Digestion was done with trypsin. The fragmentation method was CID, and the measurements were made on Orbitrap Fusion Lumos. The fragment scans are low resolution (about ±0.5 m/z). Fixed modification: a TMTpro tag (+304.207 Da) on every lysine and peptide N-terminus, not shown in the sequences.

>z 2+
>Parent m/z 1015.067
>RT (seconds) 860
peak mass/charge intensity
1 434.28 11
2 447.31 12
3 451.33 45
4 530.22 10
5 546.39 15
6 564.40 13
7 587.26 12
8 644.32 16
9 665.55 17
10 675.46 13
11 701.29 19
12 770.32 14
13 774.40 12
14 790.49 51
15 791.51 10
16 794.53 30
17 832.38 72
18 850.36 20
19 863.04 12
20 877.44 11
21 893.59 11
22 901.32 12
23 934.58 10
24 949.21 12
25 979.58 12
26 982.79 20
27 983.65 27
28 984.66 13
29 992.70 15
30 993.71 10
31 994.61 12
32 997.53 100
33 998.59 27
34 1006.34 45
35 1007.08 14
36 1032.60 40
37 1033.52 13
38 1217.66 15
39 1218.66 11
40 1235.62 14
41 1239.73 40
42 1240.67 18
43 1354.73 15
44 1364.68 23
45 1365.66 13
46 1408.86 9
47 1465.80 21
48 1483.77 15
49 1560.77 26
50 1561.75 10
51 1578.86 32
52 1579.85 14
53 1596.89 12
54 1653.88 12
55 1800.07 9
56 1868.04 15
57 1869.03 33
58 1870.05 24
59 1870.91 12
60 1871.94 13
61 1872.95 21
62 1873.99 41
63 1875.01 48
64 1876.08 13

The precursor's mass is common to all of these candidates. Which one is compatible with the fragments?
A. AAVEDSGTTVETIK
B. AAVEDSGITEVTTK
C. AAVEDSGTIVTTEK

Option A.

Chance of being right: 99%
Fragment annotation: 434.28: y1-NH3, 447.31: b2, 451.33: y1, 546.39: b3, 564.40: y2, 665.55: y3, 675.46: b4, 790.49: b5, 791.51: b5 iso1, 794.53: y4, 877.44: b6, 893.59: y5, 934.58: b7, 994.61: y6, 1006.34: p-H2O 2+, 1217.66: b10-H2O, 1218.66: b10-H2O iso1, 1235.62: b10, 1239.73: y9, 1240.67: y9 iso1, 1354.73: y10, 1364.68: b11, 1365.66: b11 iso1, 1465.80: b12, 1483.77: y11, 1560.77: b13-H2O, 1561.75: b13-H2O iso1, 1578.86: b13, 1579.85: b13 iso1, 1653.88: y13